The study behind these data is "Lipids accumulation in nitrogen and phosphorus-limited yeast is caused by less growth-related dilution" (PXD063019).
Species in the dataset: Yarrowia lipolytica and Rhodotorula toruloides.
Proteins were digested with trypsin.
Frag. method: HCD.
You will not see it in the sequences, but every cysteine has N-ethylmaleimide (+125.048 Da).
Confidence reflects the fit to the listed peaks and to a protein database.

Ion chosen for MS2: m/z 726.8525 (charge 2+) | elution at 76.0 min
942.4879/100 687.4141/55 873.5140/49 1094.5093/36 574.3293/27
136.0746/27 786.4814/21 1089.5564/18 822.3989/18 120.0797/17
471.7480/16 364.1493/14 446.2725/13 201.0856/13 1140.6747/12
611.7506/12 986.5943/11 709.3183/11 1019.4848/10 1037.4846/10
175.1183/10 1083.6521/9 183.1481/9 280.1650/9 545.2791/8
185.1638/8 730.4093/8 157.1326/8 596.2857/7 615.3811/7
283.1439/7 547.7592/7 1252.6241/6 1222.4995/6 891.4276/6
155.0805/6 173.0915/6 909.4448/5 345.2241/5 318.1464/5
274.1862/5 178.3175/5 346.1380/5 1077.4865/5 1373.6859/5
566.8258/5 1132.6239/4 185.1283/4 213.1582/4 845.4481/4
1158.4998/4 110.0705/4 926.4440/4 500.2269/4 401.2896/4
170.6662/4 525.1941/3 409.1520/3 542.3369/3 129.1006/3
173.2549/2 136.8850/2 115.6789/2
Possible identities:
* EAYFPDDVDILR - confident
Theoretical neutral mass: 1451.6933 Da | Error: -1.9 ppm | Share of listed intensity explained: 36% | Backbone bonds with an ion: 8 of 11 | Neutral mass: 1451.690 Da | Order not fixed by the main ion series: E1-A2, V8-D9
Fragment assignments:
- y8, 942.4879
- immonium Y, 136.0746
- y9, 1089.5564
- immonium F, 120.0797
- y8 2+, 471.7480
- b3, 364.1493
- b2, 201.0856
- y1, 175.1183
- y9 2+, 545.2791
- y6, 730.4093
- y5, 615.3811
- y10, 1252.6241
- a2, 173.0915
- b3-H2O, 346.1380
- y7, 845.4481
- y3, 401.2896